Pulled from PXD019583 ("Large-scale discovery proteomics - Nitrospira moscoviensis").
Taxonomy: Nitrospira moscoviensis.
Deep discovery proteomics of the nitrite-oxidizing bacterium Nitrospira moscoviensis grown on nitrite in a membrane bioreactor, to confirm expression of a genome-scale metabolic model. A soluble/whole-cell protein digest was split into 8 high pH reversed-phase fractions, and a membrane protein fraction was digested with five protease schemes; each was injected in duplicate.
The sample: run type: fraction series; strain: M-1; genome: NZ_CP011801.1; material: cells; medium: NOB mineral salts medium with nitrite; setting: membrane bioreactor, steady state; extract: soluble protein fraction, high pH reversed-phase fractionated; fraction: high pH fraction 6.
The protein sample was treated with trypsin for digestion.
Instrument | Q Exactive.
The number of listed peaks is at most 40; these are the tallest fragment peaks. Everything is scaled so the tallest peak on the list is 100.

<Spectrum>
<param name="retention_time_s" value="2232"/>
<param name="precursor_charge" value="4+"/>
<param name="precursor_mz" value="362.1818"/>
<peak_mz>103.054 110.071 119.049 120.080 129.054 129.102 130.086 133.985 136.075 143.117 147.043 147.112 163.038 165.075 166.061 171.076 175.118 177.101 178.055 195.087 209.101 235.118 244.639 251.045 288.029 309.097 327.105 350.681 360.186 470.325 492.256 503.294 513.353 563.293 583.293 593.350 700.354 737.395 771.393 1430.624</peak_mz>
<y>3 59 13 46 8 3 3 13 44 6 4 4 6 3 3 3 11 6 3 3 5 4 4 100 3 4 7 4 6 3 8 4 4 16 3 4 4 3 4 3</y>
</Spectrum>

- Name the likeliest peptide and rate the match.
  YGFHGIAHASMVR
Certainty: 99%

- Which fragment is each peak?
    110.071 H immonium
  120.080 F immonium
  136.075 Y immonium
  563.293 y5
  175.118 y1
  492.256 y4
  360.186 y10(3+)
  209.101 int. AH
  700.354 y6
  771.393 y7
  350.681 y6(2+)
  195.087 int. HG

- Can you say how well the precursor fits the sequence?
  Error -3.7 ppm vs. calculated m/z 362.1831.